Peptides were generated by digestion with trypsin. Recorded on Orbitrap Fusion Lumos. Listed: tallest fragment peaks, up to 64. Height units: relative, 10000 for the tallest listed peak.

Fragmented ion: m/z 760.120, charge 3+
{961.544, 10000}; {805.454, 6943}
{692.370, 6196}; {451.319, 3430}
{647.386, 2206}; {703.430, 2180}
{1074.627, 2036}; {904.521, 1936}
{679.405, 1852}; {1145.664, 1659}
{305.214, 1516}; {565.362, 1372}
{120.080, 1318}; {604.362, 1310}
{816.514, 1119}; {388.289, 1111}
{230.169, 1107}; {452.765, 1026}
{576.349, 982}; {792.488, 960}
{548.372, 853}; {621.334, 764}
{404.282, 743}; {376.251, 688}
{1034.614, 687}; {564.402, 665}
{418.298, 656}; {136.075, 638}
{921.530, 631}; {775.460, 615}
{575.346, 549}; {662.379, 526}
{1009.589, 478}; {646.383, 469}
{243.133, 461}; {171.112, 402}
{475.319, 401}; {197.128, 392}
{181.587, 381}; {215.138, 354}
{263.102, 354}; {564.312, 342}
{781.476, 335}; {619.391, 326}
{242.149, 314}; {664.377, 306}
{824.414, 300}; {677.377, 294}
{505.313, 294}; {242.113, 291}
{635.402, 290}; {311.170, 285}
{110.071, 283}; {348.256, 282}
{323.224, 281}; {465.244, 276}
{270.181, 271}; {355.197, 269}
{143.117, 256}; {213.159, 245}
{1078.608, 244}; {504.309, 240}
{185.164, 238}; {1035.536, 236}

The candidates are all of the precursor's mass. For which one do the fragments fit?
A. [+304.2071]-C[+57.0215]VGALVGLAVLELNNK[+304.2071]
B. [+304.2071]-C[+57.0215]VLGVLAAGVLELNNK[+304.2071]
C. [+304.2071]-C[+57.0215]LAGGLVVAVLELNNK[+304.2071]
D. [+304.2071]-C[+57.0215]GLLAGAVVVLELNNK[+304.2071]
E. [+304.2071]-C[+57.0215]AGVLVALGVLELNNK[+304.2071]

A ([+304.2071]-C[+57.0215]VGALVGLAVLELNNK[+304.2071]). The counts of b and y ions that match are 15 for A, 9 for B, 9 for C, 8 for D and 11 for E.

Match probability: 99%
Matched peaks: {"internal GL-CO": 143.12, "internal GL": 171.11, "internal LV-CO": 185.16, "internal LV": 213.16, "internal LE-CO": 215.14, "internal GAL": 242.15, "internal LE": 243.13, "internal LVG": 270.18, "tag ion": 305.21, "y1": 451.32, "b1": 465.24, "b2": 564.31, "y2": 565.36, "b3": 621.33, "y3-NH3": 662.38, "a4": 664.38, "y3": 679.41, "b4": 692.37, "y4-NH3": 775.46, "y4": 792.49, "b5": 805.45, "b6": 904.52, "y5": 921.53, "b7": 961.54, "y6": 1034.61, "b8": 1074.63, "b9": 1145.66}